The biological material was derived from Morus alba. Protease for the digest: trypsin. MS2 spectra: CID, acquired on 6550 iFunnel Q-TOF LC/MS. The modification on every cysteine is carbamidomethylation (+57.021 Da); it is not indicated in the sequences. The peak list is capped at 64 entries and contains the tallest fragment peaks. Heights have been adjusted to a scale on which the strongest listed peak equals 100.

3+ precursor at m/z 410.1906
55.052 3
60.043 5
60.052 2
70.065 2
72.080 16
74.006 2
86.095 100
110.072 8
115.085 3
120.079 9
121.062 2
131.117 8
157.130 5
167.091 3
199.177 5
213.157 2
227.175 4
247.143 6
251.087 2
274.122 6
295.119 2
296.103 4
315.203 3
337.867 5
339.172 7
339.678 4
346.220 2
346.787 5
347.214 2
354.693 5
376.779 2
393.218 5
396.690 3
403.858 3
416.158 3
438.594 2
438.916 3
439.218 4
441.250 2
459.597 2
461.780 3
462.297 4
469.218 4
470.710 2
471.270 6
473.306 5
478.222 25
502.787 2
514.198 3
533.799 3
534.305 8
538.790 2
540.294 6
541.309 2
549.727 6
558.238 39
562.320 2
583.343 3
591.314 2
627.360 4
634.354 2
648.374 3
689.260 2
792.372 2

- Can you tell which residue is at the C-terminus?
  Residue: arginine (R).

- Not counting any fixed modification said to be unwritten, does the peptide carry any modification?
  No modifications to list.

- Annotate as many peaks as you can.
  86.10 L/I immonium; 110.07 H immonium; 120.08 F immonium; 274.12 b2; 339.17 y5^2; 393.22 y3; 396.69 y6^2; 469.22 y7-18^2; 478.22 y7^2; 540.29 y4; 549.73 y8-17^2; 558.24 y8^2; 689.26 b5; 792.37 y6

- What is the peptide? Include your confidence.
  * ICYDHFAFR (near certain)

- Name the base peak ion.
  The ion L/I immonium accounts for m/z 86.095: the immonium ion of leucine or isoleucine.

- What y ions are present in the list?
  y3, y4, y5, y6, y7 and y8.

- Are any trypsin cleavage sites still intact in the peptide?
  No site was missed.